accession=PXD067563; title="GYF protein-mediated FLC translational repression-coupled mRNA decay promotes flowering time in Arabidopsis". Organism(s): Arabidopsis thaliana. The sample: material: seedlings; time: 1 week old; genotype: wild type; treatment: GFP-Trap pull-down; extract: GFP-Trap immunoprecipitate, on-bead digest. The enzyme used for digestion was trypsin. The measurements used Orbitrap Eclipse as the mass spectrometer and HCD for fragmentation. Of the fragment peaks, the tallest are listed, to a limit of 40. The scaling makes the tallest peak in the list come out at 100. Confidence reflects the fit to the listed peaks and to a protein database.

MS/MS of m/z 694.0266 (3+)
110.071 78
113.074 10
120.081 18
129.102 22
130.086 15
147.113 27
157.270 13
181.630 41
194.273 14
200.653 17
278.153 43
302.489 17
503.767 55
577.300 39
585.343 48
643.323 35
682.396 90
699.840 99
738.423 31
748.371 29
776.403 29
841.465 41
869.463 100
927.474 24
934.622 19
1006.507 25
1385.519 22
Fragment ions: 110.07 -> imm(H), 120.08 -> imm(F), 129.10 -> y1-18, 130.09 -> y1-17, 147.11 -> y1, 278.15 -> y2, 503.77 -> b9^2, 577.30 -> b10^2, 585.34 -> y5, 682.40 -> y6, 699.84 -> b12^2, 738.42 -> b7, 748.37 -> b13^2, 841.47 -> a8, 869.46 -> b8, 927.47 -> y8, 1006.51 -> b9
Top hit: RPSQVIGMHFMNPPPIMK [highly likely]
Precursor mass error: -0.0 ppm
Explained intensity: 78%
Precursor neutral mass: 2079.058 Da
Order not fixed by the main ion series: R1-G7, M11-N12, P14-I16